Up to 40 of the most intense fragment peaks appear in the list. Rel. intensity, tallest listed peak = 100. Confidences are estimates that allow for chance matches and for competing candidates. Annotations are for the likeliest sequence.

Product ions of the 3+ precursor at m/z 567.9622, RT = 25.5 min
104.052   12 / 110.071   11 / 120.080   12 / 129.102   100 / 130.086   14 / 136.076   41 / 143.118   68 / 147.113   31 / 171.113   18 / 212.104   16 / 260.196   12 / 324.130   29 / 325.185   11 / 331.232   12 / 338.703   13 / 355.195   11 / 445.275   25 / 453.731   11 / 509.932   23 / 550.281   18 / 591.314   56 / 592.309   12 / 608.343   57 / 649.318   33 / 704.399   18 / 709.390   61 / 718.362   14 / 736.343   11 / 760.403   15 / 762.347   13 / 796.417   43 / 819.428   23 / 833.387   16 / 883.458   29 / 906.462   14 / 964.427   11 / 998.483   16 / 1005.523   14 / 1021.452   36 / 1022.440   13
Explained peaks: 147.113 [y1 +K] | 260.196 [y2 +L] | 331.232 [y3 +A] | 445.275 [y4 +N] | 608.343 [y5 +Y] | 709.390 [y6 +T] | 355.195 [y6++] | 796.417 [y7 +S] | 883.458 [y8 +S] | 998.483 [y9 +D] | 171.113 [b2 +GI] | 591.314 [b5 +KYE] | 704.399 [b6 +L] | 819.428 [b7 +D] | 906.462 [b8 +S] | 453.731 [b8++] | 129.102 [y1-H2O] | 130.086 [y1-NH3] | 143.118 [a2] | 136.076 [Imm-Y]
Best match: GIKYELDSSTYNALK, 99%
Modified residues: none | Organism: Methanococcus maripaludis | Precursor neutral mass: 1700.865 Da

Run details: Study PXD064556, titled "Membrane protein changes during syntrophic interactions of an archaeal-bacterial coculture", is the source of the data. Species listed for the study: Nitratidesulfovibrio vulgaris str. Hildenborough and Methanococcus maripaludis S2. Recorded for this sample: treatment: monoculture; material: whole cells; medium: CCMA medium, anaerobic, 37 °C; time: stationary phase. Digestion protease: trypsin. These are HCD spectra acquired on Orbitrap Exploris 480.